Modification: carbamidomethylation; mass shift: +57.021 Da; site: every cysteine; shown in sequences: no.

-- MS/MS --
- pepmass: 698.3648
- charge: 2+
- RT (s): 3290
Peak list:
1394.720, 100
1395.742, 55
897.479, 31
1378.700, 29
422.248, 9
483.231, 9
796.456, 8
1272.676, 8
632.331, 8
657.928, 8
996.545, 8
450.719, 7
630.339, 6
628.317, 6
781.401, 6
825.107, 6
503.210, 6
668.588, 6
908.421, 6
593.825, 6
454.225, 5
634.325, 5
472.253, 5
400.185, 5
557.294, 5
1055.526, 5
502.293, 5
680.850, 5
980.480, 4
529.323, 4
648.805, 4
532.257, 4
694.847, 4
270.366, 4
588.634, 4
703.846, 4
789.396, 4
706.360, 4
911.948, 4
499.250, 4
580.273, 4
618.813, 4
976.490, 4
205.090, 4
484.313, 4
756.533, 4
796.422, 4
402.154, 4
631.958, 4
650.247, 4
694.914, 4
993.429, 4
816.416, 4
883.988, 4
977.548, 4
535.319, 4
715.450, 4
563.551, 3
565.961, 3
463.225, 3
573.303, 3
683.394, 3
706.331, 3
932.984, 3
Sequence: VGENVTNFIFQK
Confidence: very likely
Other possibilities: nothing close
Modified residues: none | Elemental formula: C64H98N16O19 | Calculated monoisotopic mass: 1394.7194 Da | Bonds covered: 5 of 11 | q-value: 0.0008
Explained peaks: b4 400.185 | y3 422.248 | b5 499.250 | y4 535.319 | y6 796.422 | y7 897.479 | y8 996.545

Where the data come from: Peptides were produced with trypsin as the protease. Instrument = timsTOF Pro.